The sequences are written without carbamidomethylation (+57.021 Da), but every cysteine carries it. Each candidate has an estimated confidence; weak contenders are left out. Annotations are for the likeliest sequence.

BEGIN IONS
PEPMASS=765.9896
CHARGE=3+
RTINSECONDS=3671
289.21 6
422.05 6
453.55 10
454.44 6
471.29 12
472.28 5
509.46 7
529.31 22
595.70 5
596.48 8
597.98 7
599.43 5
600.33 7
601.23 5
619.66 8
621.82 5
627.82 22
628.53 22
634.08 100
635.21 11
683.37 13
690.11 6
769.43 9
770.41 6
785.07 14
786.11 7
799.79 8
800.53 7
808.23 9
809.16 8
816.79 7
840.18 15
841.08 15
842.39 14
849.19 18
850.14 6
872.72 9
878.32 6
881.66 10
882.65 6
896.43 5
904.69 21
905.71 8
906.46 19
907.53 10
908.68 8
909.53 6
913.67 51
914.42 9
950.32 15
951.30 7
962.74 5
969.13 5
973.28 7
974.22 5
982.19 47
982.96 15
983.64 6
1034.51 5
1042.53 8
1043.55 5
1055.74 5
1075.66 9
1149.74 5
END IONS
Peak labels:
- y7, 769.43
- y8 +H, 906.46
- y9 +Q, 1034.51
- y10++ +Y, 599.43
- y11++ +G, 627.82
- y14++ +ANE, 785.07
- y15++ +Q, 849.19
- y16++ +E, 913.67
- y17++ +H, 982.19
- y18++ +F, 1055.74
- b3 +WFH, 471.29
- b4 +E, 600.33
- b8, 1042.53
- b13++, 799.79
- b18++, 1075.66
- y12-H2O++, 683.37
- y16-H2O++, 904.69
- b7-NH3, 896.43
- b3 isotope, 472.28
- y7 isotope, 770.41
- y8 isotope, 907.53
- b8 isotope, 1043.55
Candidates: {"WFHEQANEGYQHASMM[Oxidation]GEK": "low", "WFHEQANEGYQHASM[Oxidation]MGEK": "low"}
Too few site-determining ions to place the modification firmly.

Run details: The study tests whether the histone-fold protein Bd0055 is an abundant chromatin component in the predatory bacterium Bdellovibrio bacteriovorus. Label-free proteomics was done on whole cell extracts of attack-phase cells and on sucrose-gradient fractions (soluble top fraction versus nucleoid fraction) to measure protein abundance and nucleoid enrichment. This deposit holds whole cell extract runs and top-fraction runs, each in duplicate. Conditions of this sample: organism: Bdellovibrio bacteriovorus; material: cells; extract: sucrose gradient top fraction (soluble cytosolic proteins); method: LTQ Orbitrap Velos, CID, 120 min stepped gradient. Digestion protease: trypsin. For these spectra the fragmentation method was CID. The fragment scans are low resolution (about ±0.5 m/z).